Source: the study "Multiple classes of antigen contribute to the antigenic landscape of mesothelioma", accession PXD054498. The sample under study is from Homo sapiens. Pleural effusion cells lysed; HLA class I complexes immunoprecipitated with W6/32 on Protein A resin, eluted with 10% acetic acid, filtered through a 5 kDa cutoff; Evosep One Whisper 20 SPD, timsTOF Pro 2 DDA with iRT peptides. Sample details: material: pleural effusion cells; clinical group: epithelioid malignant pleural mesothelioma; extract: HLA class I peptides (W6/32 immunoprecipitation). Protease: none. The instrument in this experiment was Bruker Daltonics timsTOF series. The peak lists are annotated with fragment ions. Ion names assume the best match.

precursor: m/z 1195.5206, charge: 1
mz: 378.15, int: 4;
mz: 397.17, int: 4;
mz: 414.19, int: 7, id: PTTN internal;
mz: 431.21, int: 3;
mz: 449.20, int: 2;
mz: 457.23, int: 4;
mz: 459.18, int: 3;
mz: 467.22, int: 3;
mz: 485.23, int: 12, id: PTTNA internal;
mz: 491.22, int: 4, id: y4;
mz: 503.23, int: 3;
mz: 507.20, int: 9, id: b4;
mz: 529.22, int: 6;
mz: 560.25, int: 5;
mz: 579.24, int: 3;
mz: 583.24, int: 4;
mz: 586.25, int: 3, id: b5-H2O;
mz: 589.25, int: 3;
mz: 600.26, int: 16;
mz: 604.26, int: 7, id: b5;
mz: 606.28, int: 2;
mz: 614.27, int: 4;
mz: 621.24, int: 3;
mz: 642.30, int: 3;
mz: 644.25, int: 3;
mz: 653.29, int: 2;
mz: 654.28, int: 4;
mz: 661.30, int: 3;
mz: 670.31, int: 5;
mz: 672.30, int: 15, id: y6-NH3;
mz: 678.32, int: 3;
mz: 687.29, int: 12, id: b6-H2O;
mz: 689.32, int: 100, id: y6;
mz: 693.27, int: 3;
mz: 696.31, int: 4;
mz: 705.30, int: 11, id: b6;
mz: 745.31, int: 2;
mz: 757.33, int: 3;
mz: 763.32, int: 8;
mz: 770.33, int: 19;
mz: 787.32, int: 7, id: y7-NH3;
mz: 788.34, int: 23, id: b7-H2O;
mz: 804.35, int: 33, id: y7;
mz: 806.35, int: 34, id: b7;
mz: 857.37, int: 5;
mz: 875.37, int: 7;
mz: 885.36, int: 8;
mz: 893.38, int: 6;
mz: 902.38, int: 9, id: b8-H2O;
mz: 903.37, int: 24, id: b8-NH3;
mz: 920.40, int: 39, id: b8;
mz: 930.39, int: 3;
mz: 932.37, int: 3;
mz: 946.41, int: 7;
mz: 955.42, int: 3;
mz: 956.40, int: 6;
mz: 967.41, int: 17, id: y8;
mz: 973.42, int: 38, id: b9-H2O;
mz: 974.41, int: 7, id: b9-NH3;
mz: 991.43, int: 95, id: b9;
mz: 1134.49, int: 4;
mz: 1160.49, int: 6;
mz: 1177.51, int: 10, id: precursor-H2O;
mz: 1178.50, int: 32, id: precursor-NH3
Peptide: EVYDPTTNAW
Conf.: 99%
Other candidates: none found
Modified residues: none | Formula: C54H74N12O19 | Error: -5.0 ppm | Bonds covered: 8 of 9 | Taxon: Homo sapiens | Observed mass: 1194.513 Da | Residues whose order the peaks leave open: E1-V2